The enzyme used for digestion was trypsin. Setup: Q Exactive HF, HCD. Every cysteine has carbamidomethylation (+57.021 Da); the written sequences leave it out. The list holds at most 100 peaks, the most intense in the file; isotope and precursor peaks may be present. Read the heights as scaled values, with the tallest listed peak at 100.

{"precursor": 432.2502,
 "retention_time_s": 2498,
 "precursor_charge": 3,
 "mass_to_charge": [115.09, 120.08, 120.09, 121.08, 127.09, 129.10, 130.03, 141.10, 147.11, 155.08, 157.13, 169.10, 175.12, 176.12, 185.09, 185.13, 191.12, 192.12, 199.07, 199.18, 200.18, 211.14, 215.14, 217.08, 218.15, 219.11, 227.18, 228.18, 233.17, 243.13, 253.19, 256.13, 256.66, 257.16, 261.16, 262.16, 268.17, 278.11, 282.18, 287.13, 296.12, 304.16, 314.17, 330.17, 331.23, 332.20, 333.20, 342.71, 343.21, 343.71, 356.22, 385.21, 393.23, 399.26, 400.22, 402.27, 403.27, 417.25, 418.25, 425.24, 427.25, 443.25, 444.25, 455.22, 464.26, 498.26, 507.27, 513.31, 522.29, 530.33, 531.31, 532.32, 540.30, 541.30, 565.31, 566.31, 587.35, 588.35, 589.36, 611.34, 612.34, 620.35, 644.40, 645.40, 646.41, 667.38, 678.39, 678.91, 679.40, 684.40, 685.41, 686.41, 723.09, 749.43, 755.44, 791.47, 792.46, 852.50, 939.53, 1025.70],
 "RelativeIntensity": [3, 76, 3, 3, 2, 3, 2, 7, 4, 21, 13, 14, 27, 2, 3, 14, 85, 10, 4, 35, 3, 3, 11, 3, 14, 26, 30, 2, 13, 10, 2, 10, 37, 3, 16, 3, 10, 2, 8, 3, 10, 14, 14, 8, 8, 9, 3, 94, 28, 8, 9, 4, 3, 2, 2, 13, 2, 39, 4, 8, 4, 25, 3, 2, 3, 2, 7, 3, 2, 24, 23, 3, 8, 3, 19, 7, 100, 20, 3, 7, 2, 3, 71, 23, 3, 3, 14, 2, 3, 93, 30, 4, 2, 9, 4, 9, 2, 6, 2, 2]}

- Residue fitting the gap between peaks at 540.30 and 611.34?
  The gap amounts to 71.04; the matching residue is alanine (A) at residue mass 71.04.

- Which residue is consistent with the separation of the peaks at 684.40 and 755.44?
  The spacing comes out at 71.04. That corresponds to alanine (A), residue mass 71.04.

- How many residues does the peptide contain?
  It contains 12 residues.

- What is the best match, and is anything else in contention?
  LLESPAPGIIER
Assignment confidence: very high

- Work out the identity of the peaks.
  * 127.09 = internal PG-CO
* 141.10 = internal PA-CO
* 155.08 = internal PG
* 169.10 = internal PA
* 175.12 = y1
* 176.12 = y1 M+1
* 185.09 = internal SP
* 199.07 = internal ES-H2O
* 199.18 = a2
* 200.18 = a2 M+1
* 215.14 = internal LE-CO
* 217.08 = internal ES
* 227.18 = b2
* 228.18 = b2 M+1
* 243.13 = internal LE
* 256.13 = internal SPA
* 268.17 = internal PGI
* 287.13 = y2-NH3
* 304.16 = y2
* 330.17 = internal LES
* 342.71 = y6++
* 343.21 = y6++ M+1
* 343.71 = y6++ M+2
* 356.22 = b3
* 400.22 = y3-NH3
* 417.25 = y3
* 418.25 = y3 M+1
* 425.24 = b4-H2O
* 443.25 = b4
* 444.25 = b4 M+1
* 513.31 = y4-NH3
* 522.29 = b5-H2O
* 530.33 = y4
* 540.30 = b5
* 541.30 = b5 M+1
* 587.35 = y5
* 588.35 = y5 M+1
* 589.36 = y5 M+2
* 611.34 = b6
* 612.34 = b6 M+1
* 667.38 = y6-NH3
* 684.40 = y6
* 685.41 = y6 M+1
* 686.41 = y6 M+2
* 755.44 = y7
* 852.50 = y8
* 939.53 = y9

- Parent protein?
  ATP synthase subunit alpha (atpA, P27179), residues 129 to 140.

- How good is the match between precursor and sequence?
  With a calculated m/z of 432.2504, the error comes to -0.4 ppm.

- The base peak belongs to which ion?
  The m/z 587.35 peak is y5, meaning the last 5 residues (GIIER), charge 1+.